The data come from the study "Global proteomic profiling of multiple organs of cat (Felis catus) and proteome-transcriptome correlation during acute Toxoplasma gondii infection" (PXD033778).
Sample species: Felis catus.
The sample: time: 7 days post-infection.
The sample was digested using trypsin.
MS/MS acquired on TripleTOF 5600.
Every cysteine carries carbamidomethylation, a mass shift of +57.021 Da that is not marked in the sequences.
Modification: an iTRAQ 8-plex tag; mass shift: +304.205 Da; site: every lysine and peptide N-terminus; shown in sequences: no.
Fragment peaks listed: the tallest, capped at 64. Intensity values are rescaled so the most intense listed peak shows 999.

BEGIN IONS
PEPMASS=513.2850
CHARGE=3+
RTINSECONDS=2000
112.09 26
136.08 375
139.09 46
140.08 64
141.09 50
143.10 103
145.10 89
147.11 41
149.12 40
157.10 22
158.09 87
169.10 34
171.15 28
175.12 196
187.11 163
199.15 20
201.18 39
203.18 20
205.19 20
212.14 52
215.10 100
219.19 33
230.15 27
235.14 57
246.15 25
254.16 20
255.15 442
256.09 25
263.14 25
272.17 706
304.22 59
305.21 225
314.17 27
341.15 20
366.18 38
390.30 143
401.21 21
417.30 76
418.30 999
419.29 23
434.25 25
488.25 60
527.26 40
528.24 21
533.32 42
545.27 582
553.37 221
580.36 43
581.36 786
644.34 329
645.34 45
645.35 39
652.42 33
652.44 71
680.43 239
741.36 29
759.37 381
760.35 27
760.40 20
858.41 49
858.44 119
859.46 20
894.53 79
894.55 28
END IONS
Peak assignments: {"175.12": "y1+", "272.17": "y2+", "401.21": "y3+", "488.25": "y4+", "545.27": "y5+", "644.34": "y6+", "759.37": "y7+", "858.44": "y8+", "418.30": "b1+", "581.36": "b2+", "680.43": "b3+", "894.53": "b5+", "158.09": "y1-NH3+", "254.16": "y2-H2O+", "255.15": "y2-NH3+", "527.26": "y5-H2O+", "528.24": "y5-NH3+", "741.36": "y7-H2O+", "390.30": "a1+", "553.37": "a2+", "652.44": "a3+", "157.10": "internal-VG", "171.15": "internal-VV-CO", "187.11": "internal-VD-CO", "199.15": "internal-VV", "215.10": "internal-VD", "235.14": "internal-YV-CO", "263.14": "internal-YV", "314.17": "internal-VVD", "112.09": "imm. R-NH3", "136.08": "imm. Y", "305.21": "tag ion"}
Likeliest peptide: IYVVDVGSEPR (prob. 99%)
PTMs: only the fixed ones
Mass error: -8.0 ppm
Share of listed intensity explained: 84%
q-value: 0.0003
Source protein: Methanethiol oxidase (SELENBP1, A0ABI7Z859)
Protein positions: 113-123
Residues whose order the peaks leave open: none